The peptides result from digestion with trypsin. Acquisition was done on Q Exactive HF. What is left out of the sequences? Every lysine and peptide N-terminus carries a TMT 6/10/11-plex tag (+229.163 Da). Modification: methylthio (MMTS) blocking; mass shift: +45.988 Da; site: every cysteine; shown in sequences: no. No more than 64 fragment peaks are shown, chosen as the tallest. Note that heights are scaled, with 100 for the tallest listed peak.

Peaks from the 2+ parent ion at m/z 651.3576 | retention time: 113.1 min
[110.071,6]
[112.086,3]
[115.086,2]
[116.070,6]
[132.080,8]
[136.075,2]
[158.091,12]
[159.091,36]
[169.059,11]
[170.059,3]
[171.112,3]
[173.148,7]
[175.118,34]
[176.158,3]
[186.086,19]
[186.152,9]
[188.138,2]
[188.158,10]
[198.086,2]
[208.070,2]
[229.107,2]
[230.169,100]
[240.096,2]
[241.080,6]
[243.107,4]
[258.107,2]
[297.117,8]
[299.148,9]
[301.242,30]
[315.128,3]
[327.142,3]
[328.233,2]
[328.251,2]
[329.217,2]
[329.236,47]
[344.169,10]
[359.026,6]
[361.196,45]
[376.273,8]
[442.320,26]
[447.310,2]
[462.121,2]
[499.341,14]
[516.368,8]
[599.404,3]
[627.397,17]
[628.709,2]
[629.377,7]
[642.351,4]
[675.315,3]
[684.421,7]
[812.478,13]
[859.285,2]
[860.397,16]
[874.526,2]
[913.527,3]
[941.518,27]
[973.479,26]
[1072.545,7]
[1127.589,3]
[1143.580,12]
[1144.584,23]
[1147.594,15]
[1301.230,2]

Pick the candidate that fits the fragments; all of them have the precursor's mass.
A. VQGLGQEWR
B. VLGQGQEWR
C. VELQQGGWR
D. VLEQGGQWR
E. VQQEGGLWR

B fits best. Looking at matched b and y ions, we get 10 for A, 13 for B, 6 for C, 8 for D and 6 for E.

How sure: 99%
Peaks accounted for:
112.086  imm R-NH3
158.091  y1-NH3
159.091  imm W
171.112  int LG
175.118  y1
186.086  int GQ
230.169  tag ion
240.096  int QE-H2O
243.107  int GQG
258.107  int QE
297.117  int GQE-H2O
301.242  a1
315.128  int GQE
329.236  b1
344.169  y2-NH3
361.196  y2
442.320  b2
499.341  b3
599.404  a4
627.397  b4
642.351  parent-H2O++
675.315  y5
684.421  b5
812.478  b6
860.397  y7
913.527  a7
941.518  b7
973.479  y8
1127.589  b8